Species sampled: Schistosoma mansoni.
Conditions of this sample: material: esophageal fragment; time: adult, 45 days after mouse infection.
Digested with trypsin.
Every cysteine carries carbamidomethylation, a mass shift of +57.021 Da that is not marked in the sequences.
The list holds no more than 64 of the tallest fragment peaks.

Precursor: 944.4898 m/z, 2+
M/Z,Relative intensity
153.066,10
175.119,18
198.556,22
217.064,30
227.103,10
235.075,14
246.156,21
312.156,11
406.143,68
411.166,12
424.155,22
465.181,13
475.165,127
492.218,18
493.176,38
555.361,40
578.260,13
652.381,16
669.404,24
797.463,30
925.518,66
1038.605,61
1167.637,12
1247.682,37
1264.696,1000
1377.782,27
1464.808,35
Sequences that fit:
#1 EFM[Oxidation]SLPELQQNPLVAR (99%)
Modified residues: oxidation on M3
Mass error: +4.8 ppm
Explained intensity: 87%
Cleavages seen: 11 of 15
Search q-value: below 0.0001
Precursor neutral mass: 1886.965 Da
Matched peaks:
mz,ion
175.119,y1
217.064,int(M[Oxidation]S-H2O)
227.103,int(PE)
235.075,int(M[Oxidation]S)
246.156,y2
406.143,b3-H2O
424.155,b3
493.176,b4-H2O
555.361,y5
652.381,y6-NH3
669.404,y6
797.463,y7
925.518,y8
1038.605,y9
1167.637,y10
1247.682,y11-NH3
1264.696,y11
1377.782,y12
1464.808,y13